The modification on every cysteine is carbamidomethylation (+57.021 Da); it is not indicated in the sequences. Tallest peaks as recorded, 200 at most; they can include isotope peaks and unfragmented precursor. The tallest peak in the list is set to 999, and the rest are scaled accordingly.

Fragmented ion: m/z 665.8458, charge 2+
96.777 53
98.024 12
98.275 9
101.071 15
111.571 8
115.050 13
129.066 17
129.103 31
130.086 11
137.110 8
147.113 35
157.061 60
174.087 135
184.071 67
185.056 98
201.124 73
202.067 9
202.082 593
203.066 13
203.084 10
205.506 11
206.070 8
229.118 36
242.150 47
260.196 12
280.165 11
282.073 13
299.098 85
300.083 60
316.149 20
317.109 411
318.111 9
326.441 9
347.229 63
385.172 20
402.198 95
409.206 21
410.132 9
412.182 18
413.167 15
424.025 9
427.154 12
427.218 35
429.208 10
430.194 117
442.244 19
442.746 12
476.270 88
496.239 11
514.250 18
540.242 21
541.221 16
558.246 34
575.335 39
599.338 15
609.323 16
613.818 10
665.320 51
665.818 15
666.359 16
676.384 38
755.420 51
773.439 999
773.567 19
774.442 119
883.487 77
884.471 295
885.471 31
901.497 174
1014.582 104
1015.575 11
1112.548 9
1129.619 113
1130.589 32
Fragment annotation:
y1 147.113
y2 260.196
y3 347.229
y4 476.270
y5 575.335
y6 676.384
y7 773.439
y8 901.497
y9 1014.582
y10 1129.619
b2 202.082
b3 317.109
b4 430.194
b5 558.246
y1-H2O 129.103
y1-NH3 130.086
y8-H2O 883.487
y8-NH3 884.471
y8-H2O(2+) 442.244
b2-H2O 184.071
b2-NH3 185.056
b3-H2O 299.098
b3-NH3 300.083
b4-H2O 412.182
b4-NH3 413.167
b5-H2O 540.242
b5-NH3 541.221
a2 174.087
a4 402.198
int. TV 201.124
int. SD 203.066
int. DI 229.118
int. IQ 242.150
int. SDI 316.149
int. PTVE 427.218
int. PTVES 514.250
imm Q 101.071
b2+i 203.084
b3+i 318.111
y8-H2O(2+)+i 442.746
y7+i 774.442
y8-NH3+i 885.471
Proposed peptide: NSDIQPTVESLK (almost certain)
Mods: none; Monoisotopic mass: 1329.6776 Da; Protein's organism: Escherichia coli; Neutral mass: 1329.677 Da; Order not fixed by the main ion series: N1-S2

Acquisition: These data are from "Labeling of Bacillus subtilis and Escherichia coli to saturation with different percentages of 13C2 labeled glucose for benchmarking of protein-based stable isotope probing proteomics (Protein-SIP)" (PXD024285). The study covers Escherichia coli and Bacillus subtilis subsp. subtilis 6051-HGW. The sample: strain: K12; material: cells; medium: M9 minimal medium with glucose; treatment: glucose-2-13C labeling; dose: 0% 13C2 glucose (natural abundance). Enzyme used for proteolysis: trypsin. Run on Q Exactive Plus, fragmented with HCD.